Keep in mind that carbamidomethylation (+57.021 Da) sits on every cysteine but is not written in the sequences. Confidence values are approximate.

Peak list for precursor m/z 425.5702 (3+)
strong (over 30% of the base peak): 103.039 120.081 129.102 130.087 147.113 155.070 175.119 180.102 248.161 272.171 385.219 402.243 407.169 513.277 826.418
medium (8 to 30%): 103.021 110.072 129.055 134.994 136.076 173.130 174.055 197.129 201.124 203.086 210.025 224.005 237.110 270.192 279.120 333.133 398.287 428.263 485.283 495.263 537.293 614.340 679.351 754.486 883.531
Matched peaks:
147.113 y(1)+ +K
754.486 y(6)+
883.531 y(7)+ +E
129.102 y(1)-H2O+
130.087 y(1)-NH3+
Candidate peptides:
  IMM[Oxidation]EQLRPLK | 0.75
  IM[Oxidation]MEQLRPLK | 0.15
Same sequence; the site is what is uncertain.
Species: Saccharomyces cerevisiae | Observed mass: 1273.689 Da

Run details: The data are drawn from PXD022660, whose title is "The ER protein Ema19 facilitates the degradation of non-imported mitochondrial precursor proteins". Organisms in this study: Chlamydomonas reinhardtii and Saccharomyces cerevisiae. Conditions of this sample: material: cell lysate; medium: full medium with 2% glucose; extract: GFP-Trap co-immunoprecipitation, on-bead tryptic digest. The protease used was trypsin. For these measurements the instrument was Q Exactive HF. Fragments with a clear isotope pattern were recalculated as singly charged ions.